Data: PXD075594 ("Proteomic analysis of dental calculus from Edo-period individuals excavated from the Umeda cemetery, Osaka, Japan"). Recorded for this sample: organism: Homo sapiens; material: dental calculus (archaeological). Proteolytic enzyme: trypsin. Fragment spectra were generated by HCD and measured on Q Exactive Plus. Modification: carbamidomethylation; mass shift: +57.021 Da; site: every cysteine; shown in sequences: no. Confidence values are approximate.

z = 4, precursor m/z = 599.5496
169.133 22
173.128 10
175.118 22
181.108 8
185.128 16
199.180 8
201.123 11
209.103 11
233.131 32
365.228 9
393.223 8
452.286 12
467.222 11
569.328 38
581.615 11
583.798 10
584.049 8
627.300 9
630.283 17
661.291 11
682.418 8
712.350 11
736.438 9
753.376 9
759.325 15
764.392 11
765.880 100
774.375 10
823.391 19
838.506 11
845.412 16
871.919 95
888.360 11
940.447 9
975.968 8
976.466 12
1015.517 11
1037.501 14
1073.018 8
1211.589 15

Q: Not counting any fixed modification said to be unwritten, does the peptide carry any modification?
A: Yes, this peptide carries oxidation on M1.

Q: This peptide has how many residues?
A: Residue count: 19.

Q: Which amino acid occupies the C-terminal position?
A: R (arginine).

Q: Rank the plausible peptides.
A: M(ox)IALAHPDYRPLLEEYYER - confident

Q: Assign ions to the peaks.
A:
y1: 175.118
internal-AH-CO: 181.108
internal-IA: 185.128
internal-AH: 209.103
a2: 233.131
internal-ALAH: 393.223
b5-CH4SO: 452.286
y3: 467.222
y13+++: 581.615
y14+++: 627.300
y4: 630.283
y17+++: 712.350
y5: 759.325
y11++: 765.880
y12++: 823.391
y13++: 871.919
y6: 888.360
y14++: 940.447
y15++: 975.968
y15++ M+1: 976.466
b17-H2O++: 1037.501
y9: 1211.589

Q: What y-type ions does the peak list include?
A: y1, y3, y4, y5, y6, y9, y11, y12, y13, y14, y15 and y17.

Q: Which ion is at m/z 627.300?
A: m/z 627.300 is identified as y14+++, representing the last 14 residues (HPDYRPLLEEYYER), charge 3+.